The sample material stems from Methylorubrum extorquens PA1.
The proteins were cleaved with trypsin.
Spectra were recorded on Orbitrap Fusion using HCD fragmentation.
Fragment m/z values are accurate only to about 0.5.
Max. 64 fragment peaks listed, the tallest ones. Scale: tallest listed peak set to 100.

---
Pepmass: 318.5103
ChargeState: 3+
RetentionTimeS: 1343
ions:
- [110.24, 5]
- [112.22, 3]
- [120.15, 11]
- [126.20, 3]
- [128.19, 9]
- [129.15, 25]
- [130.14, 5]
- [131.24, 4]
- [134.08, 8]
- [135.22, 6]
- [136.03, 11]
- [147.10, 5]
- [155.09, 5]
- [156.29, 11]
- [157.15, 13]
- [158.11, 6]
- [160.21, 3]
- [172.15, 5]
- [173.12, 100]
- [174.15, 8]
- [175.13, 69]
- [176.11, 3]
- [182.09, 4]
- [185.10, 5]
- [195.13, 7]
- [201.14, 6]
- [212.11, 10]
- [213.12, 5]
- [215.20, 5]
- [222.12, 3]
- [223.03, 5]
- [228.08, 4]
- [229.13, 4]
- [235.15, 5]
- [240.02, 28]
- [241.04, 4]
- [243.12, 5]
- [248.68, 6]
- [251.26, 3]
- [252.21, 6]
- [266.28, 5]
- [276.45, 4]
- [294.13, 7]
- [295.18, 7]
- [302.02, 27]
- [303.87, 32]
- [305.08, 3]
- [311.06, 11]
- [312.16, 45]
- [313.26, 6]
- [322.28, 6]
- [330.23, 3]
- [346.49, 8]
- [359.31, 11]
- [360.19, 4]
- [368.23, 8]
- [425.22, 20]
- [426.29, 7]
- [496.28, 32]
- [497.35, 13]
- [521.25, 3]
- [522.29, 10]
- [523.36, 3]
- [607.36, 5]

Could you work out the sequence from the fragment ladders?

The 3+ precursor at m/z 318.5103 corresponds to a neutral mass of 952.509 Da.

In the y series, reading runs from the C-terminus and begins at water plus a proton (19.018):
y1 175.13: +156.11 = R
y2 312.16: +137.03 = H
y3 425.22: +113.06 = L/I
y4 496.28: +71.06 = A
The last y ion falls 457.24 short of MH+, which corresponds to an unresolved gap

In the b series, reading runs from the N-terminus and begins at a proton (1.007):
b2 201.14: +200.13 = possibly A + E, or L/I + S, or T + V
b3 330.23: +129.09 = E

Between the cleavages of b 330.23 and y 496.28, by the precursor mass: 128.01 = K/Q

Sequence with mass gaps: [200.13]E(K/Q)ALHR. Read L as L or I.

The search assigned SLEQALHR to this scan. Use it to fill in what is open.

SL accounts for the 200.13 gap (calc. 200.116).
Total: 952.509 Da calculated, 952.509 Da from the precursor.

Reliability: firm, 99%
Identified fragments: 173.12 = a2 | 175.13 = y1 | 201.14 = b2 | 302.02 = a3 | 312.16 = y2 | 330.23 = b3 | 368.23 = y6-H2O++ | 425.22 = y3 | 426.29 = y3 13C | 496.28 = y4 | 497.35 = y4 13C